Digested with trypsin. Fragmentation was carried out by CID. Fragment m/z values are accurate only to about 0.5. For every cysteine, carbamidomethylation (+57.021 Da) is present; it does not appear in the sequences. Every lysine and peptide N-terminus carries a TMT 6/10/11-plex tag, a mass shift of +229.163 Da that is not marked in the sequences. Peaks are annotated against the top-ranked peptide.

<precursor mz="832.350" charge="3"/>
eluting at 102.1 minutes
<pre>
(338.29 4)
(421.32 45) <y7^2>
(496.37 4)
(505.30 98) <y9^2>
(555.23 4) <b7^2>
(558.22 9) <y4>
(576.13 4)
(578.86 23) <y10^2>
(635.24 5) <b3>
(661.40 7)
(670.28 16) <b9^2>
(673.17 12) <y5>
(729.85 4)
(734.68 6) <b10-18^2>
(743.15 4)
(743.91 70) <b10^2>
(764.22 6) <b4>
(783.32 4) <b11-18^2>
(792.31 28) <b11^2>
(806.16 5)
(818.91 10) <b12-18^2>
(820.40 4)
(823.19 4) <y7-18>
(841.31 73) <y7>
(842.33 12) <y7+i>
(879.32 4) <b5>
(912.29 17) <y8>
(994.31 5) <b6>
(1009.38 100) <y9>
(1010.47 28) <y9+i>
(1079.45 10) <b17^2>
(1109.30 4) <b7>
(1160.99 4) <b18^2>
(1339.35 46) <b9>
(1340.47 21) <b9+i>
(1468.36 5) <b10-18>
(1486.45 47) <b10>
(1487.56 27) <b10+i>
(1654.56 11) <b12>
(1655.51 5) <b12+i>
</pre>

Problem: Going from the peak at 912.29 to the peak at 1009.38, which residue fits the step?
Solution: The spacing comes out at 97.09. That corresponds to proline (P), residue mass 97.05.

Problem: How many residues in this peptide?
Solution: 19 amino acid residues.

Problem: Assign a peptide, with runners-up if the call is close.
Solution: FEEEDDDDDFPAPADGYYR
Confidence: 99%

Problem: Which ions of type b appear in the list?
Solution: b3, b4, b5, b6, b7, b9, b10, b11, b12, b17 and b18.

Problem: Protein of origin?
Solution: Synaptic vesicle glycoprotein 2A (Sv2a, Q9JIS5), residues 49 to 67.